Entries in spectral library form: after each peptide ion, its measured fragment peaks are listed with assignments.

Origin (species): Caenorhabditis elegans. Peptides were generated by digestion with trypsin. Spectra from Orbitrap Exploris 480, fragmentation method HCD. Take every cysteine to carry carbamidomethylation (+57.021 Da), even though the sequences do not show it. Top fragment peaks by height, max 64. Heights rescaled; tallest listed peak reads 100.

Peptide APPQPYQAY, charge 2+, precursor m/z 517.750
120.080;19
129.102;21
130.086;7
136.075;73 (immonium Y)
141.102;19 (a2)
147.113;9
158.092;8
165.053;32
169.095;16 (b2)
173.129;9
175.118;99
182.080;100 (y1)
215.139;6
226.119;9
233.129;8
233.165;10
253.117;25 (y2)
253.165;46
261.088;7
261.160;6
270.191;21
288.204;9
289.206;12
313.669;15
323.170;28 (internal-PPQ)
366.214;10 (a4)
383.724;12
387.203;8
389.183;19 (internal-QPY)
392.205;10
394.206;29 (b4)
409.232;12
417.262;14
431.261;8
453.262;11
460.221;12
461.774;6
488.293;26
491.263;12 (b5)
509.310;14
509.800;59
583.287;6 (internal-PPQPY)
599.403;8
619.365;52
627.398;32
641.296;7 (y5)
654.323;26 (b6)
671.359;11
675.333;8
711.349;9
724.461;7
754.392;8
766.435;63
773.406;10
779.341;12
782.382;30 (b7)
783.397;12
825.432;12
833.506;25
836.394;6 (b8-NH3)
853.411;15 (b8)
861.504;56
862.525;7
905.515;8
Est. probability: 99%